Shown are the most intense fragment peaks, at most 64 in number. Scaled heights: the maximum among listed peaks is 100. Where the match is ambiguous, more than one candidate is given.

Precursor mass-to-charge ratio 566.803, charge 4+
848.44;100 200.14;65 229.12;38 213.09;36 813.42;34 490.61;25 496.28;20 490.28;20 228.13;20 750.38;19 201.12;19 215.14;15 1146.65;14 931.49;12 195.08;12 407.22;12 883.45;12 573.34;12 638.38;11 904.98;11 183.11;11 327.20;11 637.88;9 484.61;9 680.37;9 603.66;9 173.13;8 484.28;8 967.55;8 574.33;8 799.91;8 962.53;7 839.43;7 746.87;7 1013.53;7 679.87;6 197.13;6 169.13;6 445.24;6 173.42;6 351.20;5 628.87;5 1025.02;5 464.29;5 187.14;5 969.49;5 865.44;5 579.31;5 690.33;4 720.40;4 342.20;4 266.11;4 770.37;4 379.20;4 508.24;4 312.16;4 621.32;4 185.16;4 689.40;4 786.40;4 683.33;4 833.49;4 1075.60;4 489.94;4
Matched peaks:
int. PV-CO: 169.13
int. SI-CO: 173.13
int. SI-H2O: 183.11
int. PV: 197.13
a2: 200.14
int. SI: 201.12
b2: 228.13
int. VE: 229.12
int. PVD: 312.16
b3: 327.20
int. LVE: 342.20
y7++: 407.22
y4: 464.29
y5: 579.31
y16+++: 603.66
int. PVDENK: 683.33
y13++: 750.38
y14++: 799.91
y7: 813.42
y15-H2O++: 839.43
y15++: 848.44
y16++: 904.98
y17++: 969.49
y9: 1013.53
Candidate: NLVEIPVDENKSIPHDFIGK [0.99]
Modified residues: none
Backbone bonds with an ion: 10 of 19
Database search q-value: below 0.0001
Precursor neutral mass: 2263.183 Da
Order taken from the database: N1-L2, D8-K11, S12-I13, P14-H15, F17-K20

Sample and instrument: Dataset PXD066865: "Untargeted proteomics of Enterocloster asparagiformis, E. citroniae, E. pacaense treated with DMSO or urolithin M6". Sample details: material: cell lysate; treatment: vehicle (DMSO); time: 4 h. The digesting enzyme was trypsin. Instrument | Orbitrap Fusion.